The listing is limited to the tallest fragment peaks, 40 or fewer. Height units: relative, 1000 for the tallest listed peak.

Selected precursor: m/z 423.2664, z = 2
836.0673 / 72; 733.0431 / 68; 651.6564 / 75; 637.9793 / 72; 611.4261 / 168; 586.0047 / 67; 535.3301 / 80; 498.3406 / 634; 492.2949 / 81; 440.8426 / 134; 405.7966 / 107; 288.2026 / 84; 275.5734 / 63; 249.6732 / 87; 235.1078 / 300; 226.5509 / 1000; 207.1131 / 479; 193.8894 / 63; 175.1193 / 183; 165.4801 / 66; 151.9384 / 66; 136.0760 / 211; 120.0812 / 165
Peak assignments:
* 175.12 = y1 +R
* 288.20 = y2 +I
* 498.34 = y4 +PI
* 249.67 = y4 2+
* 611.43 = y5 +L
* 235.11 = b2 +AY
* 207.11 = a2
* 136.08 = imm Y
Shortlist:
  AYLPIIR (confident)
Modifications: none | Formula: C41H68N10O9 | Monoisotopic mass: 844.5171 Da | Bond coverage: 4 of 6 | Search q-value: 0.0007 | Source protein: glutamine--fructose-6-phosphate transaminase (isomerizing) (FOMPIDRAFT_1025697, S8F1D6) | Residues: 374-380 | Precursor neutral mass: 844.518 Da | Residues the ladder does not order: A1-Y2, P4-I5

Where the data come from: Sampled organism(s): Fomitopsis pinicola. Proteins were subjected to digestion with trypsin. Run on Orbitrap Exploris 480.